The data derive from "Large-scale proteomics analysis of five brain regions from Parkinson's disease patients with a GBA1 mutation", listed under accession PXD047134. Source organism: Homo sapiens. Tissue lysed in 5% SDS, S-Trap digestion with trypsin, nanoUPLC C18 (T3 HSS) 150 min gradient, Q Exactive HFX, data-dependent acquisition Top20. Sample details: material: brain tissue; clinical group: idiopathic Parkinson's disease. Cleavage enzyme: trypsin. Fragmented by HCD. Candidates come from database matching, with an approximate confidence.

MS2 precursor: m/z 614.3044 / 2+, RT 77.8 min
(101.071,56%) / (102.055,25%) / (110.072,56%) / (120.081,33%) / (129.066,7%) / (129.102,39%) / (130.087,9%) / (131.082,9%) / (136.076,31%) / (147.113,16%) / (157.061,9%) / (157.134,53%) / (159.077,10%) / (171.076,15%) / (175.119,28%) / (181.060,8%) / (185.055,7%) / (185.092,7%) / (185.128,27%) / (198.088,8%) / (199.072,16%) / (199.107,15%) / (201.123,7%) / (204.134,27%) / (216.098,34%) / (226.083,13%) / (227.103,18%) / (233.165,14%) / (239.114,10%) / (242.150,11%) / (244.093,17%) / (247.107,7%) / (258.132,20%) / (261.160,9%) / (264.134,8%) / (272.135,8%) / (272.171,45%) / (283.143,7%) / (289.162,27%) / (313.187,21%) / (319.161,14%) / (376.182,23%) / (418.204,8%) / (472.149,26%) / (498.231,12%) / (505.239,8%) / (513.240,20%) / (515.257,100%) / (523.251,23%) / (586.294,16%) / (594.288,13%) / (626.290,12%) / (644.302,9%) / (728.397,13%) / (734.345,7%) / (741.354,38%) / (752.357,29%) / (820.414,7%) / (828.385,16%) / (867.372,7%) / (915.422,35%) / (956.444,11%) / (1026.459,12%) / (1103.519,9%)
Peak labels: 101.071: imm(Q) | 120.081: imm(F) | 129.102: y1-H2O | 130.087: y1-NH3 | 136.076: imm(Y) | 147.113: y1 | 157.134: a2 | 185.128: b2 | 204.134: y2 | 313.187: b3 | 319.161: y3 | 376.182: y4 | 513.240: y10-H2O++ | 515.257: b5-H2O | 523.251: y5 | 594.288: y6 | 734.345: y8-H2O | 752.357: y8 | 915.422: y9 | 1026.459: y10-NH3
Top candidate: ALQYGTAFGN(+0.98)GK (very strong, 99%)
PTMs: deamidation on N10 | Formula: C55H82N14O18 | Calculated monoisotopic mass: 1226.5932 Da | Precursor error: +0.9 ppm | Share of listed intensity explained: 47% | Backbone bonds with an ion: 9 of 11 | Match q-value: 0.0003 | From protein: Phospholipid-transporting ATPase IA (ATP8A1, Q9Y2Q0) | Location: 962-973 | Species: Homo sapiens | Measured neutral mass: 1226.594 Da | Residues whose order the peaks leave open: A1-L2, G5-T6